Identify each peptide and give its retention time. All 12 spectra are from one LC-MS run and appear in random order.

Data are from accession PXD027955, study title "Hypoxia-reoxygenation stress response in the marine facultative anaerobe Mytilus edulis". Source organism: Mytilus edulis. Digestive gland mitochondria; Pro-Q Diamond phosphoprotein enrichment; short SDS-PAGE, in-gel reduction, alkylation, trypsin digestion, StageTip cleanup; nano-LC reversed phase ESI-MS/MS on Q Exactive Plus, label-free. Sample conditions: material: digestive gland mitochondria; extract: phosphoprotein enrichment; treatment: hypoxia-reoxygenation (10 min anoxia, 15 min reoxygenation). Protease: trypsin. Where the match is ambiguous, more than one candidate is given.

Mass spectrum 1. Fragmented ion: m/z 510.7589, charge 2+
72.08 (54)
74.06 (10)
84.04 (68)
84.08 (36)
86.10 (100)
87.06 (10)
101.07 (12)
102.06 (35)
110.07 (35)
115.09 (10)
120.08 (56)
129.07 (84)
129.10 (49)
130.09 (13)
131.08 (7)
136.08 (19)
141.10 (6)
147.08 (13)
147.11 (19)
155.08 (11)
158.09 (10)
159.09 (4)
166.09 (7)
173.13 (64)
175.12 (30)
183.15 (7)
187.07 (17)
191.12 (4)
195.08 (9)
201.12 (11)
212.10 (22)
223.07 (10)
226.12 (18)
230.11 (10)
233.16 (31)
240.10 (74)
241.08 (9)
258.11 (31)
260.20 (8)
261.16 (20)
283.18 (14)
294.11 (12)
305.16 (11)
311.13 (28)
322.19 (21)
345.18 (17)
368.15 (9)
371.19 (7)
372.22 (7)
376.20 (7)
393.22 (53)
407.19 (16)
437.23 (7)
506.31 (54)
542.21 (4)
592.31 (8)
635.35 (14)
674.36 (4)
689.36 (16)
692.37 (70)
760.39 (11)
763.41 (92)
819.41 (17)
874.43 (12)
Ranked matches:
- EQAGEIAFR | confident, 99%
Ions assigned: 84.04 = Imm-E-H2O; 86.10 = Imm-L/I; 101.07 = Imm-Q; 102.06 = a1; 120.08 = Imm-F; 129.07 = internal AG; 158.09 = y1-NH3; 175.12 = y1; 187.07 = internal GE; 230.11 = a2; 240.10 = b2-H2O; 241.08 = b2-NH3; 258.11 = b2; 305.16 = y2-NH3; 311.13 = b3-H2O; 322.19 = y2; 368.15 = b4-H2O; 371.19 = internal AGEI; 376.20 = y3-NH3; 393.22 = y3; 437.23 = y8-H2O(2+); 506.31 = y4; 635.35 = y5; 674.36 = y6-H2O; 692.37 = y6; 763.41 = y7; 874.43 = y8-NH3
Retention time: 55.3 min

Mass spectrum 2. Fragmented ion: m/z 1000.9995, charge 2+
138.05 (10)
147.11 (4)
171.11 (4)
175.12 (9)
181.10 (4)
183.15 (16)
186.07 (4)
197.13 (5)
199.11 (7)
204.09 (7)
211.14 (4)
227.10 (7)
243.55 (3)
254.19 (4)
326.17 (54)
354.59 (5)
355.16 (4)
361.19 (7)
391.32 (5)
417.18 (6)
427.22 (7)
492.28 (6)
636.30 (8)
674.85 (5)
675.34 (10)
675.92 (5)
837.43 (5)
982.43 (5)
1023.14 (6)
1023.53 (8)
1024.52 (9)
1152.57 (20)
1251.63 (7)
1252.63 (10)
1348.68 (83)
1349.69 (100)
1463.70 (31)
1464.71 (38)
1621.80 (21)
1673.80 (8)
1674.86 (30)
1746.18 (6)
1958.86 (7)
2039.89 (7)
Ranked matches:
- EPTPIDPVEYEELKWR | confident, 99%
Ions assigned: 175.12 = y1; 199.11 = a2; 227.10 = b2; 326.17 = internal PID; 361.19 = y2; 427.22 = internal TPID; 674.85 = y10(2+); 837.43 = y13(2+); 1023.53 = y7; 1024.52 = y7 M+1; 1152.57 = y8; 1251.63 = y9; 1252.63 = y9 M+1; 1348.68 = y10; 1349.69 = y10 M+1; 1463.70 = y11; 1464.71 = y11 M+1
Retention time: 105.1 min

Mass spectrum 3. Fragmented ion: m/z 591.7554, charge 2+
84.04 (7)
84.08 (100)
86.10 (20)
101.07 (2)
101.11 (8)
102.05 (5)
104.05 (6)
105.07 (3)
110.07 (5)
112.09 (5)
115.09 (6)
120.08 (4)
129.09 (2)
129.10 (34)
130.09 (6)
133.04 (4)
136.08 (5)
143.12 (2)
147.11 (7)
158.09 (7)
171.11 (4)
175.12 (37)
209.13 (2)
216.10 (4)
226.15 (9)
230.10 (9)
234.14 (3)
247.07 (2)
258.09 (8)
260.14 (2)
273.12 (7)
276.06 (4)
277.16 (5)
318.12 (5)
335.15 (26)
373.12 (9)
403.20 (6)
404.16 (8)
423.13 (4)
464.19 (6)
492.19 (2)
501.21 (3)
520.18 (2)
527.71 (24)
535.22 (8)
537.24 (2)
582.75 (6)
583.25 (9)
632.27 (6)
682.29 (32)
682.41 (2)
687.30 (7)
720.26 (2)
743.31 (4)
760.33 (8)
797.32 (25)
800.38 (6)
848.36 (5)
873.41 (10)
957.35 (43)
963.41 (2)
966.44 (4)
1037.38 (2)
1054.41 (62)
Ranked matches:
- KPC[Carbamidomethyl]DFAEC[Carbamidomethyl]R | confident, 99%
Ions assigned: 84.04 = Imm-E-H2O; 84.08 = Imm-K-NH3; 101.11 = a1; 102.05 = Imm-E; 112.09 = Imm-R-NH3; 120.08 = Imm-F; 133.04 = Imm-C(cam); 158.09 = y1-NH3; 175.12 = y1; 209.13 = b2-NH3; 226.15 = b2; 230.10 = internal PC[Carbamidomethyl]-CO; 258.09 = internal PC[Carbamidomethyl]; 276.06 = internal C[Carbamidomethyl]D; 318.12 = y2-NH3; 335.15 = y2; 373.12 = internal PC[Carbamidomethyl]D; 423.13 = internal C[Carbamidomethyl]DF; 464.19 = y3; 501.21 = b4; 520.18 = internal PC[Carbamidomethyl]DF; 527.71 = y8(2+); 535.22 = y4; 582.75 = prec-H2O(2+); 682.29 = y5; 720.26 = internal PC[Carbamidomethyl]DFAE; 797.32 = y6; 848.36 = b7; 957.35 = y7; 1037.38 = y8-NH3; 1054.41 = y8
Retention time: 29.3 min

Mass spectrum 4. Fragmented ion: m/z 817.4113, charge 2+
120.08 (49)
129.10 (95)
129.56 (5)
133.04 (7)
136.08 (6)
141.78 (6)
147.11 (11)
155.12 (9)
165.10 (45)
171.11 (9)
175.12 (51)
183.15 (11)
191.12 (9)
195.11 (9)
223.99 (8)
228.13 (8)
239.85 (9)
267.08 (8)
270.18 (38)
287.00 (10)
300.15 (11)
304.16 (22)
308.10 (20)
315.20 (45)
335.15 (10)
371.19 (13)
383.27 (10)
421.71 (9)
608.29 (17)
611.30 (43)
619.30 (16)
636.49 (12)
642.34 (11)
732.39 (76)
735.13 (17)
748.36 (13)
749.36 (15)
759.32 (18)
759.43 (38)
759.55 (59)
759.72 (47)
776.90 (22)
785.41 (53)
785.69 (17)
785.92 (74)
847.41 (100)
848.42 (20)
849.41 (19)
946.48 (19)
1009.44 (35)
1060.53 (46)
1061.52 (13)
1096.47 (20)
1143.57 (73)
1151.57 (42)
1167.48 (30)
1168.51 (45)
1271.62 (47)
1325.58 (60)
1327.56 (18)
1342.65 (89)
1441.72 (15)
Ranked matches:
- KVAQM[Oxidation]NVDLSVEER | confident, 99%
Ions assigned: 175.12 = y1; 304.16 = y2; 619.30 = y5; 732.39 = y6; 847.41 = y7; 946.48 = y8; 1060.53 = y9; 1143.57 = y10-CH4SO; 1271.62 = y11-CH4SO; 1342.65 = y12-CH4SO
Retention time: 45.4 min

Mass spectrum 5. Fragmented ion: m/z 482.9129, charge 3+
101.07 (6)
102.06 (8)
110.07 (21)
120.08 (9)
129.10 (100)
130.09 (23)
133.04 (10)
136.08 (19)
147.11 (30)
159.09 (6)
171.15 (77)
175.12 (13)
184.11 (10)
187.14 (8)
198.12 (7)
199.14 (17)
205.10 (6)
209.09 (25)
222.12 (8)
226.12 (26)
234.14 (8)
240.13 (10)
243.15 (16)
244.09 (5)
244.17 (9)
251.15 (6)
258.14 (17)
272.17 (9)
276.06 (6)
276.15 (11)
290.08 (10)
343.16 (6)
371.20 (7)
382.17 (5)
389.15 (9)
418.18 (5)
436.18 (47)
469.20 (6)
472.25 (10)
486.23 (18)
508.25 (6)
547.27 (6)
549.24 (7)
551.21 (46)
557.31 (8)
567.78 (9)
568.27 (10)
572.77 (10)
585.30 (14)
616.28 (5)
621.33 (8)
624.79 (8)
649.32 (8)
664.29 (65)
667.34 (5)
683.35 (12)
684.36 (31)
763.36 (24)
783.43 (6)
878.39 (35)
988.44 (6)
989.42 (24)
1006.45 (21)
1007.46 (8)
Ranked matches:
- VVNKQDVLDC[Carbamidomethyl]EK | confident, 99%
Ions assigned: 101.07 = Imm-Q; 102.06 = Imm-E; 129.10 = y1-H2O; 130.09 = y1-NH3; 133.04 = Imm-C(cam); 147.11 = y1; 171.15 = a2; 199.14 = b2; 243.15 = internal NK; 244.09 = internal QD; 258.14 = y2-H2O; 276.06 = internal DC[Carbamidomethyl]; 276.15 = y2; 290.08 = internal C[Carbamidomethyl]E; 343.16 = internal QDV; 371.20 = internal NKQ; 389.15 = internal LDC[Carbamidomethyl]; 418.18 = y3-H2O; 436.18 = y3; 486.23 = internal NKQD; 551.21 = y4; 567.78 = y9(2+); 616.28 = y10-NH3(2+); 624.79 = y10(2+); 664.29 = y5; 667.34 = b6-NH3; 684.36 = b6; 763.36 = y6; 783.43 = b7; 878.39 = y7; 988.44 = y8-H2O; 989.42 = y8-NH3; 1006.45 = y8
Retention time: 34.9 min

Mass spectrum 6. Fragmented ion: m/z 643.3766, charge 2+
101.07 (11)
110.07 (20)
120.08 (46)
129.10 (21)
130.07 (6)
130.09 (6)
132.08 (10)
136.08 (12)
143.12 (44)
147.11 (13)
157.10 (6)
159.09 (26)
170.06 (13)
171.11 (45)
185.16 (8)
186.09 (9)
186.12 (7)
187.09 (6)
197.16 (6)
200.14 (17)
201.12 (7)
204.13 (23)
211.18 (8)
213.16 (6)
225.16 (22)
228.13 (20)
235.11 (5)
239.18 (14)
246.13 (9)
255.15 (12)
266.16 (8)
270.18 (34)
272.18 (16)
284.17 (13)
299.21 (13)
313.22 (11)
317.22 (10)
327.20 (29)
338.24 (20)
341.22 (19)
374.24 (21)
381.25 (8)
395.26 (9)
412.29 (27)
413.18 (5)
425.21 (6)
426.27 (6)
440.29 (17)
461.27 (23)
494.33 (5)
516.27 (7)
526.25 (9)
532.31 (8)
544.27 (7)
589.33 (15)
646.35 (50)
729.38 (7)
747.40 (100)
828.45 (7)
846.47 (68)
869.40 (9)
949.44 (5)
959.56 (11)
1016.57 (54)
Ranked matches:
- GLVGLVTGGASGLGK | confident, 99%
Ions assigned: 129.10 = y1-H2O; 130.09 = y1-NH3; 143.12 = a2; 147.11 = y1; 157.10 = internal VG; 171.11 = b2; 185.16 = internal LV-CO; 186.09 = internal GGA; 186.12 = y2-H2O; 201.12 = internal VT; 204.13 = y2; 213.16 = internal LV; 228.13 = internal GLG; 270.18 = b3; 299.21 = y3-H2O; 317.22 = y3; 327.20 = b4; 374.24 = y4; 412.29 = a5; 440.29 = b5; 461.27 = y5; 532.31 = y6; 589.33 = y7; 646.35 = y8; 729.38 = y9-H2O; 747.40 = y9; 828.45 = y10-H2O; 846.47 = y10; 959.56 = y11; 1016.57 = y12
Retention time: 92.7 min

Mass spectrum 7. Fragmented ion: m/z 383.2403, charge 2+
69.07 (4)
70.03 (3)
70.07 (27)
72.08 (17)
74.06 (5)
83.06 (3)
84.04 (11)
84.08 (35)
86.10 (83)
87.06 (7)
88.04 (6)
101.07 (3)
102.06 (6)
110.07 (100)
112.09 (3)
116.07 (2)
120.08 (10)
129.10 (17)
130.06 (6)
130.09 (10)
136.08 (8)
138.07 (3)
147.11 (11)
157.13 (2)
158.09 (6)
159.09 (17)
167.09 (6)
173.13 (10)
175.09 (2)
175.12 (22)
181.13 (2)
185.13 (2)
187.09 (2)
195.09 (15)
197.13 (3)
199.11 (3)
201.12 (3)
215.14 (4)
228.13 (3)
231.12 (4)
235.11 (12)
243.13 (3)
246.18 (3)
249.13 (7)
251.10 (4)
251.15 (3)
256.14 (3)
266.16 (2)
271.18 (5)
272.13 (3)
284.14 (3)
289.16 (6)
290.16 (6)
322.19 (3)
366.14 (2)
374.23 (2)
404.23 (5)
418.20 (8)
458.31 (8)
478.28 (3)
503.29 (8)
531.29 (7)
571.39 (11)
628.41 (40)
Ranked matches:
- HGLGLLR | confident, 99%
Ions assigned: 86.10 = Imm-L/I; 110.07 = Imm-H; 112.09 = Imm-R-NH3; 158.09 = y1-NH3; 167.09 = a2; 175.12 = y1; 195.09 = b2; 228.13 = internal GLG; 271.18 = y2-NH3; 290.16 = b3-H2O; 374.23 = prec-H2O(2+); 458.31 = y4; 478.28 = b5; 571.39 = y5; 628.41 = y6
Retention time: 37.7 min

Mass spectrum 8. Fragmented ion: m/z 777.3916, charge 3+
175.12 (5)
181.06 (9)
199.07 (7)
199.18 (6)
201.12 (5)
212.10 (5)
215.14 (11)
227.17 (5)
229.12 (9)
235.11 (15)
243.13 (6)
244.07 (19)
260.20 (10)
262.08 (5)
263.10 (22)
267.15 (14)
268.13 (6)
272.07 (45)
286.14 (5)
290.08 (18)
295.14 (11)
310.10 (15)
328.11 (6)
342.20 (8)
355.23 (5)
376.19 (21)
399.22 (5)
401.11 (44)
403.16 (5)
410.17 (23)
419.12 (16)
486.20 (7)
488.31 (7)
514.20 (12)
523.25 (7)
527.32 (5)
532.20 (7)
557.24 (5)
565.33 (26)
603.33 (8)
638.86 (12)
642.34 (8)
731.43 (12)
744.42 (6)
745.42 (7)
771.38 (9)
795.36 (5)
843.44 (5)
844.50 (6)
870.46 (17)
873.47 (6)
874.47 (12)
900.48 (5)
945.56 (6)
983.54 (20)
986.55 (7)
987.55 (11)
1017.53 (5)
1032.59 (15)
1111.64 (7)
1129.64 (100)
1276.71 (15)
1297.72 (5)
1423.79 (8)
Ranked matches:
- EC[Carbamidomethyl]EIIDFFFPSTLKDEVLK | confident, 99%
Ions assigned: 201.12 = internal ID-CO; 215.14 = internal TL; 229.12 = internal ID; 235.11 = internal DF-CO; 243.13 = internal EI; 260.20 = y2; 262.08 = a2; 263.10 = internal DF; 267.15 = internal FF-CO; 268.13 = internal PST-H2O; 272.07 = b2-H2O; 286.14 = internal PST; 290.08 = b2; 295.14 = internal FF; 342.20 = internal IID; 376.19 = internal IDF; 399.22 = internal PSTL; 401.11 = b3-H2O; 403.16 = internal C[Carbamidomethyl]EI; 410.17 = internal DFF; 419.12 = b3; 488.31 = y4; 514.20 = b4-H2O; 523.25 = internal IDFF; 527.32 = internal PSTLK; 532.20 = b4; 557.24 = internal DFFF; 565.33 = y10(2+); 603.33 = y5; 638.86 = y11(2+); 642.34 = internal PSTLKD; 731.43 = y6; 771.38 = prec-H2O(3+); 843.44 = y14(2+); 945.56 = y8; 1032.59 = y9; 1111.64 = y10-H2O; 1129.64 = y10; 1276.71 = y11; 1423.79 = y12
Likely co-fragmented peptide: LLQILESAYPNVLEVEDLIR (3+, m/z 776.43): 175.12 = y1; 227.17 = b2; 355.23 = b3; 744.42 = y6; 873.47 = y7; 986.55 = y8
Retention time: 149.6 min

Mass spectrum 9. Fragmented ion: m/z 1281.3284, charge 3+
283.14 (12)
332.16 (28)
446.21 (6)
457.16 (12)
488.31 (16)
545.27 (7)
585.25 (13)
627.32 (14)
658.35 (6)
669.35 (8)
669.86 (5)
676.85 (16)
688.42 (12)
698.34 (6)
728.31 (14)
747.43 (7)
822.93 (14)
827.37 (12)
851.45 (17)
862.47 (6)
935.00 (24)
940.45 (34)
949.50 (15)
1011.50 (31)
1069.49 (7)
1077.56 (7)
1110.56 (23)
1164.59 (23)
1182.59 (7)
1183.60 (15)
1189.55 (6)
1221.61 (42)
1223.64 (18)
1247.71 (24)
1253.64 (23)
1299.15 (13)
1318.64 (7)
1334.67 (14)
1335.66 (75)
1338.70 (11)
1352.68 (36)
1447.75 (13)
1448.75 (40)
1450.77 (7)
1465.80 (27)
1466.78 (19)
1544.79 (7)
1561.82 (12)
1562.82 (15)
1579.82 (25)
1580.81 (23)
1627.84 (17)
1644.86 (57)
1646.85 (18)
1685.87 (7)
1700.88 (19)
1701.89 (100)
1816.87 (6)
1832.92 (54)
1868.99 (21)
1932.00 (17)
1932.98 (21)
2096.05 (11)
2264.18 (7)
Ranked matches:
- ELPDEDKIELAVINPAYVMGPVINGSQC[Carbamidomethyl]TSLEIVK | confident, 99%
Ions assigned: 283.14 = internal NPA; 332.16 = internal PAY; 446.21 = internal NPAY; 457.16 = internal PDED; 488.31 = y4; 585.25 = internal PDEDK; 627.32 = b11(2+); 676.85 = b12(2+); 688.42 = y6; 698.34 = internal PDEDKI; 822.93 = y15(2+); 827.37 = b7; 851.45 = y16(2+); 940.45 = b8; 949.50 = y8; 1069.49 = b9; 1077.56 = y9; 1164.59 = y10; 1182.59 = b10; 1221.61 = y11; 1253.64 = b11; 1318.64 = y12-NH3; 1334.67 = b12-H2O; 1335.66 = y12; 1352.68 = b12; 1447.75 = b13-H2O; 1448.75 = y13; 1465.80 = b13; 1561.82 = b14-H2O; 1562.82 = b14-NH3; 1579.82 = b14; 1627.84 = y15-NH3; 1644.86 = y15; 1685.87 = y31-NH3(2+); 1701.89 = y16; 1832.92 = y17; 1932.00 = y18
Retention time: 147.1 min

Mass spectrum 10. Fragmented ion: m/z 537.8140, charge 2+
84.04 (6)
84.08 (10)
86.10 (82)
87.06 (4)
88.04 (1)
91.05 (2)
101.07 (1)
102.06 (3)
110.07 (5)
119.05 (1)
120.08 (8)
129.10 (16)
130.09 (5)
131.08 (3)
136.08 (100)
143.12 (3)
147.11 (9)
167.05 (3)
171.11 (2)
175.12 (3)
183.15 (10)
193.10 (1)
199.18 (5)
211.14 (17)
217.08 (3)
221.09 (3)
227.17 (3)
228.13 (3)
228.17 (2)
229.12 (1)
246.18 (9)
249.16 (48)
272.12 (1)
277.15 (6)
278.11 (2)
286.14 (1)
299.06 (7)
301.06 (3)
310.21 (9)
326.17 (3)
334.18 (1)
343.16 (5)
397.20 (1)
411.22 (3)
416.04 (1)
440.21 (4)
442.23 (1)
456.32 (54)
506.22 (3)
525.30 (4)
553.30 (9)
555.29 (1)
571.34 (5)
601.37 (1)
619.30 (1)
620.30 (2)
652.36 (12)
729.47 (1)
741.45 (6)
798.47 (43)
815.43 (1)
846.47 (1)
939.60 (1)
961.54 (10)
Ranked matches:
- LYGGLDPLVK | confident, 99%
Ions assigned: 84.08 = Imm-K-NH3; 86.10 = Imm-L/I; 88.04 = Imm-D; 129.10 = y1-H2O; 130.09 = y1-NH3; 136.08 = Imm-Y; 143.12 = internal GL-CO; 147.11 = y1; 171.11 = internal GL; 183.15 = internal PL-CO; 193.10 = internal YG-CO; 211.14 = internal PL; 221.09 = internal YG; 228.13 = internal GGL; 229.12 = internal LD; 246.18 = y2; 249.16 = a2; 277.15 = b2; 278.11 = internal YGG; 286.14 = internal GLD; 310.21 = internal PLV; 326.17 = internal LDP; 334.18 = b3; 343.16 = internal GGLD; 456.32 = y4; 571.34 = y5; 619.30 = b6; 741.45 = y7; 798.47 = y8; 961.54 = y9
Retention time: 87.6 min

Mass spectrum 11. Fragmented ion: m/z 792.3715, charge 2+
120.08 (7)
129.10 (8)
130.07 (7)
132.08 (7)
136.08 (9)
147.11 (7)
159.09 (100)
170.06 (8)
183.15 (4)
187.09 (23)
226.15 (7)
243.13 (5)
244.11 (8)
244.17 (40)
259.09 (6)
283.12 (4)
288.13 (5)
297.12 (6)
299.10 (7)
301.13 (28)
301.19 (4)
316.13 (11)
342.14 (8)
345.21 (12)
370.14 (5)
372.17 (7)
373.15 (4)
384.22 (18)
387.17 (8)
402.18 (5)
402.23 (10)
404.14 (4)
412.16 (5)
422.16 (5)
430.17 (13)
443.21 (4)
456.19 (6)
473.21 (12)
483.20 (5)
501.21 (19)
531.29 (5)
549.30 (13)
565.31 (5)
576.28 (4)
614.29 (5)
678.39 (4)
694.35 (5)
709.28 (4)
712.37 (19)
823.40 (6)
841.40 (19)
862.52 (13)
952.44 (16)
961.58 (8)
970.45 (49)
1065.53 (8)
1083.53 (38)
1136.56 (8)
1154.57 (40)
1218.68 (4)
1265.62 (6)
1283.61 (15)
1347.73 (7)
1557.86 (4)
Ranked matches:
- GGWEAIEEYFGTPK | confident, 99%
Ions assigned: 120.08 = Imm-F; 129.10 = y1-H2O; 136.08 = Imm-Y; 147.11 = y1; 159.09 = Imm-W; 226.15 = y2-H2O; 243.13 = internal IE; 244.11 = internal GW; 244.17 = y2; 259.09 = internal EE; 283.12 = b3-H2O; 288.13 = internal WE-CO; 301.13 = b3; 316.13 = internal WE; 345.21 = y3; 372.17 = internal IEE; 373.15 = internal GWE; 384.22 = y4-H2O; 387.17 = internal WEA; 402.18 = a4; 402.23 = y4; 404.14 = internal EEY-H2O; 412.16 = b4-H2O; 422.16 = internal EEY; 430.17 = b4; 443.21 = internal EAIE; 473.21 = a5; 483.20 = b5-H2O; 501.21 = b5; 531.29 = y5-H2O; 549.30 = y5; 614.29 = b6; 694.35 = y6-H2O; 712.37 = y6; 823.40 = y7-H2O; 841.40 = y7; 952.44 = y8-H2O; 970.45 = y8; 1065.53 = y9-H2O; 1083.53 = y9; 1136.56 = y10-H2O; 1154.57 = y10; 1283.61 = y11
Likely co-fragmented peptide: QGQYVPM[Oxidation]PIEEQVAIIYAGVR (3+, m/z 793.08): 565.31 = y5; 576.28 = b5; 678.39 = y6; 862.52 = y8; 961.58 = y9; 1218.68 = y11; 1347.73 = y12; 1557.86 = y14
Retention time: 134.5 min

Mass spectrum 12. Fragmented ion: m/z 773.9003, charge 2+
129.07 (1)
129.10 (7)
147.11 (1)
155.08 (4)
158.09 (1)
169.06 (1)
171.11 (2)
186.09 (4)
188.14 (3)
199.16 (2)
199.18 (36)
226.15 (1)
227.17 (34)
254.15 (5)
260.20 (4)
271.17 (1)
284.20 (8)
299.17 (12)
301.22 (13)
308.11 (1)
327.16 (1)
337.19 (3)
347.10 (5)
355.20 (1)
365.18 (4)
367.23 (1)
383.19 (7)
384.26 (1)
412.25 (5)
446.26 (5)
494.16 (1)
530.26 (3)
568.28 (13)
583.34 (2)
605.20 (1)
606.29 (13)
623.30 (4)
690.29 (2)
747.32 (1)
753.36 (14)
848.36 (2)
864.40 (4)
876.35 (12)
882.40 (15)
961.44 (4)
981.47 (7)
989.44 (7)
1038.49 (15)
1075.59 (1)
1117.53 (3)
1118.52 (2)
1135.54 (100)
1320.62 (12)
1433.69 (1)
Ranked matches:
- ILGQPGVEFC[Carbamidomethyl]GELK | confident, 99%
Ions assigned: 129.10 = y1-H2O; 147.11 = y1; 155.08 = internal PG; 158.09 = internal GQ-CO; 171.11 = internal LG; 186.09 = internal GQ; 199.18 = a2; 227.17 = b2; 254.15 = internal PGV; 260.20 = y2; 284.20 = b3; 299.17 = internal LGQ; 308.11 = internal FC[Carbamidomethyl]; 347.10 = internal C[Carbamidomethyl]GE; 383.19 = internal PGVE; 412.25 = b4; 446.26 = y4; 530.26 = internal PGVEF; 568.28 = y10(2+); 606.29 = y5; 623.30 = y11-H2O(2+); 690.29 = internal PGVEFC[Carbamidomethyl]; 753.36 = y6; 864.40 = y7-H2O; 882.40 = y7; 981.47 = y8; 1038.49 = y9; 1117.53 = y10-H2O; 1118.52 = y10-NH3; 1135.54 = y10; 1320.62 = y12
Retention time: 90.5 min